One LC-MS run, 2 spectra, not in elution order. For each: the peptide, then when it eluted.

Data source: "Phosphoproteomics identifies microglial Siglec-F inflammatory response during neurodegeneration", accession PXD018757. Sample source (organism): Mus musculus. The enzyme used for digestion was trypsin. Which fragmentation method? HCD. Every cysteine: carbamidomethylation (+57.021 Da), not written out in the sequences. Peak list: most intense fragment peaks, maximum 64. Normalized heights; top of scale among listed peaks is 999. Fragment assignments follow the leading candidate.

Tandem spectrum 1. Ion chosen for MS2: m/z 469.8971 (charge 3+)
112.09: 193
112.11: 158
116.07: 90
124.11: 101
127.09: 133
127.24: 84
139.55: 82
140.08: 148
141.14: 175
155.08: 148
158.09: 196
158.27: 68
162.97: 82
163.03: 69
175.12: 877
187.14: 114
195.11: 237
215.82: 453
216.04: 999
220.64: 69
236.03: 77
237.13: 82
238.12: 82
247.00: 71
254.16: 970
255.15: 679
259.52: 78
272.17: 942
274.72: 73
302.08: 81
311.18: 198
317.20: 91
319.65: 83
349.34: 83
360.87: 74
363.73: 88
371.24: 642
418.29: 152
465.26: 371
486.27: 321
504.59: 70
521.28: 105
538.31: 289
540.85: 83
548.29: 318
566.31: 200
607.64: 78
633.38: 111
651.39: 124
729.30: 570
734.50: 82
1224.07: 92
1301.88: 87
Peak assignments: 175.12 (y1), 272.17 (y2), 371.24 (y3), 486.27 (y4), 729.30 (y5), 254.16 (b2), 311.18 (b3), 465.26 (b5), 566.31 (b6), 158.09 (y1-NH3), 255.15 (y2-NH3), 237.13 (b2-NH3), 548.29 (b6-H2O), 538.31 (a6), 127.09 (internal PG-CO), 155.08 (internal PG), 112.09 (imm. R-NH3), 216.04 (imm. Y(ph))
Possible peptides:
  RPGPGTLY[Phospho]DVPR, high
Recorded at 84.4 min

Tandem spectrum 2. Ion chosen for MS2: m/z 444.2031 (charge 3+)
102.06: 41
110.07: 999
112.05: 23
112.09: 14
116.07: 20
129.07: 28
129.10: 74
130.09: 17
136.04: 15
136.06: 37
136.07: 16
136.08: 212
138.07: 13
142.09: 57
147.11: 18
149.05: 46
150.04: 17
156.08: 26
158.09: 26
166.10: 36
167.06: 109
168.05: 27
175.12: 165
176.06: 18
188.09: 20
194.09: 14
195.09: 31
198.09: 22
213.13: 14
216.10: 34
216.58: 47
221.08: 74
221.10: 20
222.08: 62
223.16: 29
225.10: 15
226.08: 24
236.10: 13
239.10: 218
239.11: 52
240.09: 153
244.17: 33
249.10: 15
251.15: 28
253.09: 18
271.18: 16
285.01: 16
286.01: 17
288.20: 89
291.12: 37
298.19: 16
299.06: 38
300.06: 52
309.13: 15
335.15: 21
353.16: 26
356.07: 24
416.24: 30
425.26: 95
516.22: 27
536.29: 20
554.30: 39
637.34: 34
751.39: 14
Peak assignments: 175.12 (y1), 288.20 (y2), 425.26 (y3), 213.13 (y3^2), 554.30 (y4), 239.11 (b2), 353.16 (b3), 516.22 (b4), 158.09 (y1-NH3), 271.18 (y2-NH3), 536.29 (y4-H2O), 637.34 (y5-CH4SO), 751.39 (y6-CH4SO), 221.10 (b2-H2O), 335.15 (b3-H2O), 198.09 (internal TN-H2O), 216.10 (internal TN), 223.16 (internal HI-CO), 251.15 (internal HI), 102.06 (imm. E), 110.07 (imm. H), 112.09 (imm. R-NH3), 136.08 (imm. Y)
Possible peptides:
  HTNYNM[Oxidation]EHIR, high
Recorded at 34.8 min